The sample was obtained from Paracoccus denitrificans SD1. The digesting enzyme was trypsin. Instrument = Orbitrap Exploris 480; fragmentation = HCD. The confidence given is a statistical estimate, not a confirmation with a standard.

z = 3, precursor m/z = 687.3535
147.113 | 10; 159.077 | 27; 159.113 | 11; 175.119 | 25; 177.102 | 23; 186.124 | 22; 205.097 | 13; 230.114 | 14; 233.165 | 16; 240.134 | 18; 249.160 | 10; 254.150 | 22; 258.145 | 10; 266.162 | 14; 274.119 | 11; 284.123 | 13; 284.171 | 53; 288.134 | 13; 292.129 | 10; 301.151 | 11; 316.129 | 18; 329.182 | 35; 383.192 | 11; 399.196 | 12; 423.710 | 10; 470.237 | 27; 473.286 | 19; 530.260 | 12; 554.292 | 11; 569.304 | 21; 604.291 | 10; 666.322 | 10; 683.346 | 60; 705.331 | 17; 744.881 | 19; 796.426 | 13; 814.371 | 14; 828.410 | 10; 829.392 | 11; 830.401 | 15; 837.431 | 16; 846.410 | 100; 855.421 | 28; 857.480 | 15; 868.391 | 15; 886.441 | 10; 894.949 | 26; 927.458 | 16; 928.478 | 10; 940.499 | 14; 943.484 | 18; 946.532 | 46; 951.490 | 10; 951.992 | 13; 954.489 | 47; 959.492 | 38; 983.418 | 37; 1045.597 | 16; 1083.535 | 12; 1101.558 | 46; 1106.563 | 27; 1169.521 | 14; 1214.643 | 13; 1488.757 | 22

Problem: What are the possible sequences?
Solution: GTLDGKPGEVFIYNVADHK
Probability correct: 99%

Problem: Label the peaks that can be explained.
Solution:
147.113 → y1
159.077 → b2
186.124 → int. GK
254.150 → b3-H2O
266.162 → y2-H2O
284.123 → int. PGE
284.171 → y2
301.151 → int. DGK
383.192 → int. PGEV
399.196 → y3
423.710 → y7 2+
470.237 → y4
530.260 → int. PGEVF
554.292 → b6-H2O
569.304 → y5
666.322 → y6-NH3
683.346 → y6
744.881 → y13 2+
829.392 → y7-NH3
837.431 → y15 2+
846.410 → y7
855.421 → b9
886.441 → y16-NH3 2+
894.949 → y16 2+
951.490 → y17 2+
951.992 → y17 2+ iso1
954.489 → b10
959.492 → y8
1101.558 → b11
1106.563 → y9
1214.643 → b12
1488.757 → y13

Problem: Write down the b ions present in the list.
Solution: b2, b9, b10, b11 and b12.

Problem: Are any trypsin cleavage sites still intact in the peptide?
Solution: Count: 0.

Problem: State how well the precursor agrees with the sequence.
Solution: Compared with the calculated m/z (687.3531), the error amounts to +0.6 ppm.